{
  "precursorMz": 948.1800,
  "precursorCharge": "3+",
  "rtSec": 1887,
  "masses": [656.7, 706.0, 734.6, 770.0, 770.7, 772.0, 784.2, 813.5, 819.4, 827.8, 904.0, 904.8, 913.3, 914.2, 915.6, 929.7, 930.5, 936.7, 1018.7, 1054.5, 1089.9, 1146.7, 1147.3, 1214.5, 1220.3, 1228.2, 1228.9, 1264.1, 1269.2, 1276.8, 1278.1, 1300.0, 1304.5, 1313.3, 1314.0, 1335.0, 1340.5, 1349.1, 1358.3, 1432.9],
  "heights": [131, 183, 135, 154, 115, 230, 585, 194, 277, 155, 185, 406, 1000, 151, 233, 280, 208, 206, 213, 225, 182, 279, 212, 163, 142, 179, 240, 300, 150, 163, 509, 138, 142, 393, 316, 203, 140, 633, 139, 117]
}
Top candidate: QRSGRIINVSSIVGVSGNPGQANYVAAK [fairly high]
Elemental formula: C121H204N40O39
Error: -1.0 ppm
Taxon: Bacillus subtilis
Order not shown by the fragments: Q1-I12, G17-N18, P19-Q21
Peak assignments: 656.7 b12++, 706.0 b13++, 734.6 b14++, 784.2 b15++, 827.8 b16++, 904.0 b18-H2O++, 913.3 b18++, 1018.7 y10, 1054.5 b21++, 1089.9 b22++, 1146.7 b23++, 1228.2 b24++, 1276.8 y13, 1278.1 b25++, 1313.3 b26++, 1349.1 b27++, 1432.9 y15

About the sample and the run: Sample organism: Bacillus subtilis subsp. subtilis str. 168. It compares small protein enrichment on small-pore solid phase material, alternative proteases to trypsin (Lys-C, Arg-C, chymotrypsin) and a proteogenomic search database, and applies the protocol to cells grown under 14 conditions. Experimental condition: strain: 168 trp+; material: cells (intracellular proteins); extract: Lys-C digest; method: LTQ Orbitrap Elite, CID. The enzyme used for digestion was trypsin. Precursors were fragmented using CID. The fragment scans are low resolution (about ±0.5 m/z).